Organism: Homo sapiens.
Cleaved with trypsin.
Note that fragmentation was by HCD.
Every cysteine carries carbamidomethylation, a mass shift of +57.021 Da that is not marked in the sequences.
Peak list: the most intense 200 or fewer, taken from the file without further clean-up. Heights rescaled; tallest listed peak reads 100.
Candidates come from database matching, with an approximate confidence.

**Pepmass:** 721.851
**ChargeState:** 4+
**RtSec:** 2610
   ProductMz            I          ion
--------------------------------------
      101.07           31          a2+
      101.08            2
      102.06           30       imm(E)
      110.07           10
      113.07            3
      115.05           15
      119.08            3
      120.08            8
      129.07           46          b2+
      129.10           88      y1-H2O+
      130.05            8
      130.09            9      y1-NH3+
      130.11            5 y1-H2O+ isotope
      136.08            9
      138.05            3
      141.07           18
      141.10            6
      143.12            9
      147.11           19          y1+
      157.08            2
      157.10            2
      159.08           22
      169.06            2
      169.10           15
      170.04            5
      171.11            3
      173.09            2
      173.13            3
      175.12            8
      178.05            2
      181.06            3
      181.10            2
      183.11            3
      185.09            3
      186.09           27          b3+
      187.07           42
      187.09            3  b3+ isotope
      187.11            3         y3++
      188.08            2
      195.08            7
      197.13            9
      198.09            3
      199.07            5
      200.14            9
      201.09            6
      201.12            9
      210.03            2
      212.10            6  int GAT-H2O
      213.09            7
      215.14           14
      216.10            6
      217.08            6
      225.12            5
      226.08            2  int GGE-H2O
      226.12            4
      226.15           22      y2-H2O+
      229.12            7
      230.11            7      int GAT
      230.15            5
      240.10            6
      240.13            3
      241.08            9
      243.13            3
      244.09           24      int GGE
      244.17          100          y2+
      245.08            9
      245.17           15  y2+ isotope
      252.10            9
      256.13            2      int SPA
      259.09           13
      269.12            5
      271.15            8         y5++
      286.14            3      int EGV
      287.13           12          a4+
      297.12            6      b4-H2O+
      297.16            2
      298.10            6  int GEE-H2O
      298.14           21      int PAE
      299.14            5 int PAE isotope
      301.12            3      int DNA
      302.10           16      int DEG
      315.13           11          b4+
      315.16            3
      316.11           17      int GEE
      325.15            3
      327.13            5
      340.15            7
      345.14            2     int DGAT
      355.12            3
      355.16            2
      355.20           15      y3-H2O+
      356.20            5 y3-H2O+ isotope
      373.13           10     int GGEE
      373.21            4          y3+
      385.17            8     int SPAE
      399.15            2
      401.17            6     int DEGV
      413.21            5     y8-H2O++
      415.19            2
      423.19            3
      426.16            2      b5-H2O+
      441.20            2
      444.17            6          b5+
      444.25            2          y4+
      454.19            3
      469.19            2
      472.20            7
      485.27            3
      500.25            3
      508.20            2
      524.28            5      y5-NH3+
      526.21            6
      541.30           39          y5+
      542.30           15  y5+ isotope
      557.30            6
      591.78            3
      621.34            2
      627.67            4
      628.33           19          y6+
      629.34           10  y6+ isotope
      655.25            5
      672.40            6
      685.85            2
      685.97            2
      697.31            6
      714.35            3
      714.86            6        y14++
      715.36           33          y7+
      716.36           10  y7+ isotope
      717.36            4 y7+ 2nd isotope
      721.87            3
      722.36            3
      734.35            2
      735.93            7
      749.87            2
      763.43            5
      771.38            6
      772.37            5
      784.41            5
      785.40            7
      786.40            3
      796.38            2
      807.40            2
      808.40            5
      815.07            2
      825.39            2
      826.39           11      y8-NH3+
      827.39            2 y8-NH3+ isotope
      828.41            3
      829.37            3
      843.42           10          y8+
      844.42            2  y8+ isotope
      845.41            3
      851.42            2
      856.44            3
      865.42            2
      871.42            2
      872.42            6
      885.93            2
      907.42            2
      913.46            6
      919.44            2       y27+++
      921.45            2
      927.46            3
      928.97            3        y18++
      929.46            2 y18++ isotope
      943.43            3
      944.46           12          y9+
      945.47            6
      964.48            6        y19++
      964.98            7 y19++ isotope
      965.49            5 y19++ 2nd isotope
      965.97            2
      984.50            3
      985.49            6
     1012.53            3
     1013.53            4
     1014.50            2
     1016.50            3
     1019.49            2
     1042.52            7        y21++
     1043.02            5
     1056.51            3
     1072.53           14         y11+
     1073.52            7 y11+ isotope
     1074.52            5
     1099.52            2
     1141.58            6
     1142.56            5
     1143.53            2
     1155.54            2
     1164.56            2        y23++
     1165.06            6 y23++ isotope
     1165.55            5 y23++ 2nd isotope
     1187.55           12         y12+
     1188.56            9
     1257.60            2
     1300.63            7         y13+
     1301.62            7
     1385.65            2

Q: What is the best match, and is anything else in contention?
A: AGGEELDEGVAKDNAKIDGATQSSPAEPK
Probability: 0.99

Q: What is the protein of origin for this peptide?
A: Leucine-rich repeat flightless-interacting protein 1 (LRRFIP1, Q32MZ4), residues 691 to 719.

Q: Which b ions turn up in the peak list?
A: b2, b3, b4 and b5.

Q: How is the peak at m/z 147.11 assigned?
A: You are looking at y1+ at m/z 147.11, which corresponds to the last residue (K), charge 1+.

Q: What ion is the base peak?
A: The signal at m/z 244.17 corresponds to y2+, namely the last 2 residues (PK), charge 1+.